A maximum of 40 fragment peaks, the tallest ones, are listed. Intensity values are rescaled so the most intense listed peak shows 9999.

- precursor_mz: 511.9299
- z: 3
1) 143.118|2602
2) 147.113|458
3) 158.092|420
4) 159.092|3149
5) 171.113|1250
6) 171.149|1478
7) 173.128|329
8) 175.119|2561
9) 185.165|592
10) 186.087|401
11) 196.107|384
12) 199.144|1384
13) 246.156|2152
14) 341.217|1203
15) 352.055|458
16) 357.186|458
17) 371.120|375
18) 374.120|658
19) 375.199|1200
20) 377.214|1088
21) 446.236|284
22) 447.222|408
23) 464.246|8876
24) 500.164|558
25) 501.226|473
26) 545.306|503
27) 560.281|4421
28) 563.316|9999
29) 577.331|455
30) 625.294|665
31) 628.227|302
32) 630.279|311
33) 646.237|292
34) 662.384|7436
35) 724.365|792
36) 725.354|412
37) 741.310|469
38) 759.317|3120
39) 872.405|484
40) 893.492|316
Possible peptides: {"IQGSDEEIVVSTTR": "99%"}
Mods: none | Chemical formula: C63H108N18O26 | Calculated monoisotopic mass: 1532.7682 Da | Precursor mass error: -0.2 ppm | Share of listed intensity explained: 64% | Taxon: Caenorhabditis elegans
Peak labels:
y1-NH3: 158.092
VV-CO internal: 171.149
y1: 175.119
QG internal: 186.087
VV internal: 199.144
DEE internal: 374.120
y3: 377.214
y4-H2O: 446.236
y4-NH3: 447.222
y4: 464.246
b5: 501.226
y5-H2O: 545.306
y5: 563.316
b6: 630.279
y6: 662.384
b7-H2O: 741.310
b7: 759.317
b8: 872.405

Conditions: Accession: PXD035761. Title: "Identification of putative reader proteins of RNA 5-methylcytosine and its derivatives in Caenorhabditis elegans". The sample is from Caenorhabditis elegans. Proteolytic enzyme: trypsin. The data come from Q Exactive. Fragments with a clear isotope pattern were recalculated as singly charged ions.